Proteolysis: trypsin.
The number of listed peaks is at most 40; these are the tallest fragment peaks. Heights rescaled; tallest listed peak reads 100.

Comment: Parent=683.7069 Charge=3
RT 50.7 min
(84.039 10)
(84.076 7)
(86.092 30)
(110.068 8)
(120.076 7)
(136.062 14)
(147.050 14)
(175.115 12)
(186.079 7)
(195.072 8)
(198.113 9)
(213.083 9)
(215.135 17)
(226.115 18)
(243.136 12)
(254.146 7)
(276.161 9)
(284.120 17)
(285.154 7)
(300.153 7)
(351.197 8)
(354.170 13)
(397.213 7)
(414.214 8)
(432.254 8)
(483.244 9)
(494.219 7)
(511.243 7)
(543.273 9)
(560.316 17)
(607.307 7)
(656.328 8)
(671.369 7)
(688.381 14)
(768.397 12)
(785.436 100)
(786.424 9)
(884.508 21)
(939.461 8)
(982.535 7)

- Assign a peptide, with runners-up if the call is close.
  LEEGINPDALLVPQQGVTR - 0.99

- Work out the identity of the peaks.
  * 175.12 = y1
* 215.14 = a2
* 243.14 = b2
* 276.16 = y2
* 285.15 = internal GIN
* 300.15 = internal EGI
* 354.17 = b3-H2O
* 397.21 = internal PDAL
* 432.25 = y4
* 543.27 = y5-NH3
* 560.32 = y5
* 656.33 = b6
* 671.37 = y6-NH3
* 688.38 = y6
* 768.40 = y7-NH3
* 785.44 = y7
* 884.51 = y8
* 939.46 = b9

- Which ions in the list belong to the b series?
  b2, b6 and b9.

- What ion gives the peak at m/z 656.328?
  The peak at m/z 656.328 belongs to b6, i.e. the first 6 residues (LEEGIN), charge 1+.